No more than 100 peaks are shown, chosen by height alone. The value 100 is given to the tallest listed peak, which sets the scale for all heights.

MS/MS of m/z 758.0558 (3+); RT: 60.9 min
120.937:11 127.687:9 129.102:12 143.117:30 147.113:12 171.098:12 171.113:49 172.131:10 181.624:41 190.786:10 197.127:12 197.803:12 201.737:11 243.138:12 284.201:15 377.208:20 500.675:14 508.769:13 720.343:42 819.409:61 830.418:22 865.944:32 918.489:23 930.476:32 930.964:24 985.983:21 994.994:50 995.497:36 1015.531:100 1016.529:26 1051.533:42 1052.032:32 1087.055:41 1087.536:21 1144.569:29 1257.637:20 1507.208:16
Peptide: VAIEEASSVNKEPVVVEDTEK
Chance of being right: 0.99
PTMs: none
Monoisotopic mass: 2271.1482 Da
Mass error: -1.2 ppm
Share of listed intensity explained: 78%
Bonds covered: 13 of 20
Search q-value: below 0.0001
Precursor neutral mass: 2271.146 Da
Residues whose order the peaks leave open: S7-K11, V16-D18, T19-E20
Marked peaks: y1-H2O at 129.102, a2 at 143.117, y1 at 147.113, b2 at 171.113, int. PV at 197.127, b3 at 284.201, y3 at 377.208, y6 at 720.343, y7 at 819.409, y15 2+ at 830.418, y16 2+ at 865.944, y8 at 918.489, y17 2+ at 930.476, y18-H2O 2+ at 985.983, y18 2+ at 994.994, y18 2+ 13C at 995.497, y9 at 1015.531, y9 13C at 1016.529, y19 2+ at 1051.533, y19 2+ 13C at 1052.032, y20 2+ at 1087.055, y10 at 1144.569, b12 at 1257.637

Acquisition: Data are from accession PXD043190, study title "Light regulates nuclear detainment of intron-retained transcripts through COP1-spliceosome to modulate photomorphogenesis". Sample organism: Arabidopsis thaliana. Sample details: genotype: DCS1 overexpression (YFP tag); treatment: immunoprecipitation bait DCS1 (YFP tag). Protein cleavage by trypsin. The peptide ions were fragmented by HCD; the mass spectrometer was Orbitrap Fusion.